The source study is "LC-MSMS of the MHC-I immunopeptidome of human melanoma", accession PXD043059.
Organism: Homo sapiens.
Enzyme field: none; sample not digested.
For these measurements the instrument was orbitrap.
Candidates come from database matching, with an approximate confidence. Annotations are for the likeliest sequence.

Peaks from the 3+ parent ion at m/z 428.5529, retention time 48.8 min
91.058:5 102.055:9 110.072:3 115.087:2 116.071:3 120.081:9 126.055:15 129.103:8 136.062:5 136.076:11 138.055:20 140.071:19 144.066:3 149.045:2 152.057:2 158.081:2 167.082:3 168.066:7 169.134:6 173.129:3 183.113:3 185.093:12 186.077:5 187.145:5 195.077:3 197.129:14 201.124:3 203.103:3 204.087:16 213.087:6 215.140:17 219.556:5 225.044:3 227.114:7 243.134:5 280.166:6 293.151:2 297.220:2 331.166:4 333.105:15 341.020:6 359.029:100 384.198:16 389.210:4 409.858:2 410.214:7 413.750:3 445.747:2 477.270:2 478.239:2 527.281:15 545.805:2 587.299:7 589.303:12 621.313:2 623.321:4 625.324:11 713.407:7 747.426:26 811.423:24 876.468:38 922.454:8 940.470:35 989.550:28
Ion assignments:
ion	m/z
a1+	102.055
Imm-Y	136.076
a2+	203.103
b2-H2O+	213.087
y4-CH4SO+	478.239
y8++	527.281
y6-CH4SO+	747.426
y6+	811.423
y7-CH4SO+	876.468
y7-H2O+	922.454
y7+	940.470
y8-CH4SO+	989.550
ID: ETLELRGM[+15.9949]RY [probable, 90%]
Theoretical neutral mass: 1282.6340 Da
Mass error: +2.3 ppm
Cleavages seen: 3 of 9
From protein: Disco-interacting protein 2 homolog A (DIP2A, Q14689)
Protein positions: 1460-1469
Order not fixed by the main ion series: E1-T2, L5-Y10